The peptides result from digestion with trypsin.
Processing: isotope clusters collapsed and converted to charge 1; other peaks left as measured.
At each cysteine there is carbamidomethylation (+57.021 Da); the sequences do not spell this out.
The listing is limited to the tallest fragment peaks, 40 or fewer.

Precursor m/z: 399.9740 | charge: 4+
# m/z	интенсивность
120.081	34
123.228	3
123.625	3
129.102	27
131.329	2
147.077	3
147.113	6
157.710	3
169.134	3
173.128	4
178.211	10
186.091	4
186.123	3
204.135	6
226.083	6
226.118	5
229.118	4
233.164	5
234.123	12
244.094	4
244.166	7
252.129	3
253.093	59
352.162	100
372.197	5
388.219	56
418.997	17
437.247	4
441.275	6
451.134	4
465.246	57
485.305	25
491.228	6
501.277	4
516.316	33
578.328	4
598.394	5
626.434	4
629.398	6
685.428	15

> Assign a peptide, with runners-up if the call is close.
DHVIIENFIKPSGK - secure, 99%

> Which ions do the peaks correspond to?
F immonium 120.08 | y1-H2O 129.10 | y1 147.11 | y2-H2O 186.12 | y2 204.14 | int(EN-H2O) 226.08 | int(EN) 244.09 | b2 253.09 | b3 352.16 | y4 388.22 | y8-NH3++ 437.25 | b4 465.25 | y9-H2O++ 501.28 | y5 516.32 | b5 578.33 | y6 629.40

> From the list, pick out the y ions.
y1, y2, y4, y5 and y6.